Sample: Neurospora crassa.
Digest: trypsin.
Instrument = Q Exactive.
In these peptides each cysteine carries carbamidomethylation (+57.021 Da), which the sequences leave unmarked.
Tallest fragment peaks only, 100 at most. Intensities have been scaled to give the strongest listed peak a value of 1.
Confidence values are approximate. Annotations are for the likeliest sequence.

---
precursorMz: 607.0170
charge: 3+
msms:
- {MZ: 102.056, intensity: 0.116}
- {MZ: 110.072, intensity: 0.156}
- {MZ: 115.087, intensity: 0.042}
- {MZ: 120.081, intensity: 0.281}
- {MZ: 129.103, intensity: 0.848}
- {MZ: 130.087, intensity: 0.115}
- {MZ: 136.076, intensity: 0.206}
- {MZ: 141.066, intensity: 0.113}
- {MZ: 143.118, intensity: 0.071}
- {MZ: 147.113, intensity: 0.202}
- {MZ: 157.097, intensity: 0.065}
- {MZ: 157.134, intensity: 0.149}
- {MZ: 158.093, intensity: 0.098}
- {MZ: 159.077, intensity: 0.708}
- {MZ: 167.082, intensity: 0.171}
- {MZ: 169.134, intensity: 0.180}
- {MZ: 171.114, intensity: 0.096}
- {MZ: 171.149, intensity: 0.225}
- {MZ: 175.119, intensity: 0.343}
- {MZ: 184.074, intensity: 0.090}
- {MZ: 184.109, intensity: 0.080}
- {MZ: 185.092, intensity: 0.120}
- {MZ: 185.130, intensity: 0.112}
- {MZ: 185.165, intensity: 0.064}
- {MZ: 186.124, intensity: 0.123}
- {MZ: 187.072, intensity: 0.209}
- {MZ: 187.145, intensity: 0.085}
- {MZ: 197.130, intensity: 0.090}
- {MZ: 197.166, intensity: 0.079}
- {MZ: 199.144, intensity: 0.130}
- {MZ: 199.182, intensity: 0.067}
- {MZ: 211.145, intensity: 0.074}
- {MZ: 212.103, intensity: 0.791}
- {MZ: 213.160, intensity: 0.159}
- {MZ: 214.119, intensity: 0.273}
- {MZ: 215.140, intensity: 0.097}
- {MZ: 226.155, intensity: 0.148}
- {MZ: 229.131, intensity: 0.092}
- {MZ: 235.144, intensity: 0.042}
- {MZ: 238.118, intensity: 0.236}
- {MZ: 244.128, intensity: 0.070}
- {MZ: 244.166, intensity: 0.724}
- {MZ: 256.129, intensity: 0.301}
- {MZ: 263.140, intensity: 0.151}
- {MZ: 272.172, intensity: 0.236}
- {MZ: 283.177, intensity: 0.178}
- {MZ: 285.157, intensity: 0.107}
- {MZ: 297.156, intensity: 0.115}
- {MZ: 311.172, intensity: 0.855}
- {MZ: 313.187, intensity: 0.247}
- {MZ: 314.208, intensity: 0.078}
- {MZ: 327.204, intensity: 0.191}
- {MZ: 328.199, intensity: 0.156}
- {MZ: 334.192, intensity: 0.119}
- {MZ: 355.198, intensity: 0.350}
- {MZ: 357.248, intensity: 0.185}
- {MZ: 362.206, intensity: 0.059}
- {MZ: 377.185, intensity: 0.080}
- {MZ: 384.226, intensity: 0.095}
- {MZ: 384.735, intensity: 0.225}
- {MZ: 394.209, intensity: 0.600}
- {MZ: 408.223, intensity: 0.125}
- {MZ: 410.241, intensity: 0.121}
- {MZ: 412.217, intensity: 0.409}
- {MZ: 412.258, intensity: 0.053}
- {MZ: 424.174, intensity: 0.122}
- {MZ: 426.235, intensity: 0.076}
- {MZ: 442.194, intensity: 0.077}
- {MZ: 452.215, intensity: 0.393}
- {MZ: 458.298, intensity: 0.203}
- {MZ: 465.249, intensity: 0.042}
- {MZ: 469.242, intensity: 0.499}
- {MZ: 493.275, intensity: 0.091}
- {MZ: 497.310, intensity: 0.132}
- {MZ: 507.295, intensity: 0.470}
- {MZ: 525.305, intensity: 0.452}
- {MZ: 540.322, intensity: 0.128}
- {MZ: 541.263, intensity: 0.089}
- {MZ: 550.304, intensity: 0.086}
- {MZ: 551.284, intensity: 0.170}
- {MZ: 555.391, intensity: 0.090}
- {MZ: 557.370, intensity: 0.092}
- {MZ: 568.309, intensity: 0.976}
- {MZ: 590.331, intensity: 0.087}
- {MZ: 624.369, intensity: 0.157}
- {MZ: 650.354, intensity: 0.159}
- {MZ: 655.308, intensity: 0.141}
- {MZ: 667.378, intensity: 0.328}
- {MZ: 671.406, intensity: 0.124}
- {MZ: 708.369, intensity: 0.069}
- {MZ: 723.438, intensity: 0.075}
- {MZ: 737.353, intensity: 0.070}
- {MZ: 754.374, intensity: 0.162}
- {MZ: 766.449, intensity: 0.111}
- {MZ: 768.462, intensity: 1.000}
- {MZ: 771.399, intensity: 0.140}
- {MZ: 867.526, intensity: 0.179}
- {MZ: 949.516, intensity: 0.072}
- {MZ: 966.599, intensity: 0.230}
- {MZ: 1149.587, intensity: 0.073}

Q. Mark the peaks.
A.
| m/z | ion |
|---|---|
| 147.113 | y1+ |
| 244.166 | y2+ |
| 357.248 | y3+ |
| 458.298 | y4+ |
| 557.370 | y5+ |
| 671.406 | y6+ |
| 768.462 | y7+ |
| 384.735 | y7++ |
| 867.526 | y8+ |
| 966.599 | y9+ |
| 187.072 | b2+ |
| 442.194 | b5+ |
| 541.263 | b6+ |
| 655.308 | b7+ |
| 754.374 | b8+ |
| 129.103 | y1-H2O+ |
| 130.087 | y1-NH3+ |
| 226.155 | y2-H2O+ |
| 327.204 | y6-H2O++ |
| 737.353 | b8-NH3+ |
| 159.077 | a2+ |
| 256.129 | a3+ |
| 285.157 | AVN internal |
| 311.172 | VPN internal |
| 313.187 | VNV internal |
| 314.208 | VTL internal |
| 355.198 | PSAV internal |
| 384.226 | AVNV internal |
| 410.241 | VVPN internal |
| 412.217 | PNVT internal |
| 412.258 | VNVV internal |
| 469.242 | PSAVN internal |
| 525.305 | PNVTL internal |
| 568.309 | PSAVNV internal |

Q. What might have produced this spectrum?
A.
1) DAPSAVNVVVVPNVTLPK (0.99)

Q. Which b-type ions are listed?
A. b2, b5, b6, b7 and b8.

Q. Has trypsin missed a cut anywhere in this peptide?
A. The peptide contains none.

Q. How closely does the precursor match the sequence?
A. Theoretical m/z = 607.0156, thus error = +2.2 ppm.

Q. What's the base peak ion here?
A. m/z 768.462 is labelled y7+, which refers to the last 7 residues (PNVTLPK), charge 1+.